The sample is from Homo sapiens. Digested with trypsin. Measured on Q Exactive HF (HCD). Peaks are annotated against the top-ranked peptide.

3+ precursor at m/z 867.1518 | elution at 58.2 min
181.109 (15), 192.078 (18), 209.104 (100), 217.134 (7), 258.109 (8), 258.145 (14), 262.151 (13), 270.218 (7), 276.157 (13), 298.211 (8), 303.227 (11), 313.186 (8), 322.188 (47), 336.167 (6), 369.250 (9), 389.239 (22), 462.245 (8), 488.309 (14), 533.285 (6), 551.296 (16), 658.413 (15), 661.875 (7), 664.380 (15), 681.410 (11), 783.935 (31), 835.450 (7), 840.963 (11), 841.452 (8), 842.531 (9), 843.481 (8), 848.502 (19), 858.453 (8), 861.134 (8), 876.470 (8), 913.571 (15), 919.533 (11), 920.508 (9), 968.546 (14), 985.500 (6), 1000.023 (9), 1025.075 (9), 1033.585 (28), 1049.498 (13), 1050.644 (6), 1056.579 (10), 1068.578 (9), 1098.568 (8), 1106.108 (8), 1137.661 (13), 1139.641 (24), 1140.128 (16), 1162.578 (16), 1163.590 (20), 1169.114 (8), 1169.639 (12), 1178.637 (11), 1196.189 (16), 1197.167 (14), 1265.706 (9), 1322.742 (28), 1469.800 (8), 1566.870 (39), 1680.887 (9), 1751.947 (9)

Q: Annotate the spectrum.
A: 276.157 -> y2 +EK; 389.239 -> y3 +L; 488.309 -> y4 +V; 658.413 -> y6 +GI; 842.531 -> y7 +K[Propionyl]; 913.571 -> y8 +A; 1050.644 -> y9 +H; 1137.661 -> y10 +S; 1265.706 -> y12 +GA; 1322.742 -> y13 +G; 661.875 -> y13^2+; 1469.800 -> y14 +F; 1566.870 -> y15 +P; 783.935 -> y15^2+; 1680.887 -> y16 +N; 840.963 -> y16^2+; 1751.947 -> y17 +A; 876.470 -> y17^2+; 968.546 -> y18^2+ +K[Propionyl]; 1025.075 -> y19^2+ +L; 1139.641 -> y22^2+ +GTA; 1196.189 -> y23^2+ +L; 209.104 -> b2 +AH; 322.188 -> b3 +L; 551.296 -> b6 +GTA; 664.380 -> b7 +L; 848.502 -> b8 +K[Propionyl]; 919.533 -> b9 +A; 1033.585 -> b10 +N; 1000.023 -> b20^2+; 1056.579 -> b21^2+ +I; 1106.108 -> b22^2+ +V; 258.145 -> y2-H2O; 462.245 -> b5-H2O; 533.285 -> b6-H2O; 181.109 -> a2; 861.134 -> parent-H2O^3+; 270.218 -> internal-LK[Propionyl]-CO; 298.211 -> internal-LK[Propionyl]; 313.186 -> internal-AK[Propionyl]G; 369.250 -> internal-ALK[Propionyl]

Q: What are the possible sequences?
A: AHLGTALK[Propionyl]ANPFGGASHAK[Propionyl]GIVLEK (prob. 90%)

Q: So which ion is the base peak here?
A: m/z 209.104 is assigned as b2, that is, the first 2 residues (AH), charge 1+.

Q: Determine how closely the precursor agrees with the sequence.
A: Against the calculated m/z of 867.1500, the error is +2.1 ppm.

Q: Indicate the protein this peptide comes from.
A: Small ribosomal subunit protein uS12 (RPS23, P62266), residues 30 to 54.